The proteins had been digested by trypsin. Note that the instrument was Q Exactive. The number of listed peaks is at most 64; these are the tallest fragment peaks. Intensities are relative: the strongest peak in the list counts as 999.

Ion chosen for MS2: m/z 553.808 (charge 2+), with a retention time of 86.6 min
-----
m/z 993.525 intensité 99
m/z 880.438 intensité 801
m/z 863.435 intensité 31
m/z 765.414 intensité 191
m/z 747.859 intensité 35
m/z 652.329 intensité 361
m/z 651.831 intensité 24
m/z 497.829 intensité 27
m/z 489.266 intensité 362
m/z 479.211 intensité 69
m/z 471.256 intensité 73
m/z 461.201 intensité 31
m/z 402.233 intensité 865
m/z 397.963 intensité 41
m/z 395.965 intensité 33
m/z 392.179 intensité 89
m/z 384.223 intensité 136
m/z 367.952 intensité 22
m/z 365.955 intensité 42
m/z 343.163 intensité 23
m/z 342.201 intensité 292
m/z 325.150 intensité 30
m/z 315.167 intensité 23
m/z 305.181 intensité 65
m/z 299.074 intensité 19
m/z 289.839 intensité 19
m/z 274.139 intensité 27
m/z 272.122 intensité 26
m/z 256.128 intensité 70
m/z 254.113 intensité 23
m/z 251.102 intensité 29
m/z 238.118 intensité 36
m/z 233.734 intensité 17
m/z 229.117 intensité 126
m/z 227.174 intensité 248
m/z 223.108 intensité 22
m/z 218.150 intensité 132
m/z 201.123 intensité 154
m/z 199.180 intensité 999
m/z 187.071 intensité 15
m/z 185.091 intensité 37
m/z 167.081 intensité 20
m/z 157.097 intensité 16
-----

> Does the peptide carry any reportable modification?
The answer is no.

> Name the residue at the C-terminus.
Lysine, written K.

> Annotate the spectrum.
y2 = 218.15, y3 = 305.18, y4 = 402.23, y5 = 489.27, y6 = 652.33, y7 = 765.41, y8 = 880.44, y9 = 993.53, b2 = 227.17, b3 = 342.20, y2-NH3 = 201.12, y4-H2O = 384.22, y5-H2O = 471.26, a2 = 199.18, internal SP-CO = 157.10, internal SP-H2O = 167.08, internal SP = 185.09, internal YS-CO = 223.11, internal ID = 229.12, internal PSA-H2O = 238.12, internal YS = 251.10, internal SPS-H2O = 254.11, internal PSA = 256.13, internal SPS = 272.12, internal SPSA = 343.16, internal DIY = 392.18, internal DIYS = 479.21

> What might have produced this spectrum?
{"IIDIYSPSAK": "99%"}

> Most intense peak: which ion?
The peak at m/z 199.180 is the ion a2, which here means the first 2 residues (II), charge 1+, minus CO.